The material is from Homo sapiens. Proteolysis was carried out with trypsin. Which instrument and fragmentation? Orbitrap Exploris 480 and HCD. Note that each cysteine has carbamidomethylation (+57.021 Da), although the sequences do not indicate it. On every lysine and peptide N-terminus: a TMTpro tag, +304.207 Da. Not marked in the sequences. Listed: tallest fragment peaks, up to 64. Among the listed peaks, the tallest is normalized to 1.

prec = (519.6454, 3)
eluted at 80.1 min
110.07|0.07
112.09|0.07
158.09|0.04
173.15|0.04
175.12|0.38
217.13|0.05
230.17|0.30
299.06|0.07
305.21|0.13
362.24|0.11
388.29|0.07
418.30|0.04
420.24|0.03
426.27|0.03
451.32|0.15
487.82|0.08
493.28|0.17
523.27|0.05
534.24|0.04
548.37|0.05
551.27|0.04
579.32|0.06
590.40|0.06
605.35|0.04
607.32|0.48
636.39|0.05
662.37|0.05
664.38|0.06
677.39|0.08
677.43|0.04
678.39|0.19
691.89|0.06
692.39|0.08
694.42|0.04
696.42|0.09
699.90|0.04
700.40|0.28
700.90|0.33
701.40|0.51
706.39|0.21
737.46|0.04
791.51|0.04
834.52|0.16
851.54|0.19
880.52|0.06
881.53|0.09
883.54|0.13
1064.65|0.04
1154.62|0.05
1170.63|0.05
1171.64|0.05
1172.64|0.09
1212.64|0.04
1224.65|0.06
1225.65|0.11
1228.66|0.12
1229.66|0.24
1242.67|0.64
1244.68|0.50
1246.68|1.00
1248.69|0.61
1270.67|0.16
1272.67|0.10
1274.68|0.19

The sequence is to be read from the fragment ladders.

Given a precursor m/z of 519.6454 and a charge of 3+, the neutral mass equals 1555.914 Da.

We read the y series from the C-terminus, starting from water plus a proton (19.018):
y1 175.12: +156.10 = R
y? 851.54: +676.42 = residues not identified by this step
y? 1064.65: +213.11 = possibly G + R, or N + V
Subtracting the last y ion from MH+: 492.27 = possibly G + M, or S + T, after taking off the terminal +304.21

b ladder from the N-terminus, baseline proton = 1.007:
b1 362.24: +361.23 = G with the terminal +304.21
b2 493.28: +131.04 = M
b3 607.32: +114.04 = N
b4 706.39: +99.07 = V

Together the steps give GMNV<676.42>R, with each open stretch written as its mass.

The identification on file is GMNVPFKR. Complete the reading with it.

The gap of 676.42 is PFK[TMTpro], calculated 676.423.
The whole peptide comes to 1555.915 Da, against 1555.914 measured.

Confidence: 0.99
Labelled peaks: immonium R-NH3 112.09 | y1-NH3 158.09 | y1 175.12 | whole tag 305.21 | b1 362.24 | y4(2+) 426.27 | b2 493.28 | a3 579.32 | y2-NH3 590.40 | b3 607.32 | internal PFK 677.43 | a4 678.39 | b4 706.39 | y3-NH3 737.46 | y4-NH3 834.52 | y4 851.54 | y6 1064.65